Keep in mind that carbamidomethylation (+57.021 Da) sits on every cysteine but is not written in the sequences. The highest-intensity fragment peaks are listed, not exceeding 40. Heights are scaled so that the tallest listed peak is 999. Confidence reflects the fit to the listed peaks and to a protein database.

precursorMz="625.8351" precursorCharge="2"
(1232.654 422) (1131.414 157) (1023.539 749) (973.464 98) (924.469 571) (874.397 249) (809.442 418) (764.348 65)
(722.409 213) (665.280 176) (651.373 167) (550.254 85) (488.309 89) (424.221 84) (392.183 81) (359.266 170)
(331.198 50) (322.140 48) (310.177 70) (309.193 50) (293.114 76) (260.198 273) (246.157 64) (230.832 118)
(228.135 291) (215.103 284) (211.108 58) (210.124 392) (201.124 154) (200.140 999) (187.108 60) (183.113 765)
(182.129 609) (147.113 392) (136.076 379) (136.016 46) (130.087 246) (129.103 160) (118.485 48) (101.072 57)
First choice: QVVDSAYEVIK
Certainty: secure, 99%
Mods: none; Precursor mass error: +0.2 ppm; Bonds covered: 9 of 10; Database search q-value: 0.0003; Protein's organism: Mus musculus
Peaks accounted for:
a1	101.072
y1-H2O	129.103
y1-NH3	130.087
immonium Y	136.076
y1	147.113
internal-VD-CO	187.108
a2	200.140
b2-H2O	210.124
b2-NH3	211.108
internal-VD	215.103
b2	228.135
y2	260.198
internal-YE	293.114
b3-H2O	309.193
b3-NH3	310.177
internal-SAY	322.140
y3	359.266
internal-YEV	392.183
b4-H2O	424.221
y4	488.309
y5	651.373
y6	722.409
y7	809.442
b8-H2O	874.397
y8	924.469
b9-H2O	973.464
y9	1023.539

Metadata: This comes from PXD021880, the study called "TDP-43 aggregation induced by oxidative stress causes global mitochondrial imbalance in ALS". Material from Mus musculus was analysed. Digested with trypsin. Data acquired on Q Exactive HF. Note that fragments of known charge are reported as if singly charged.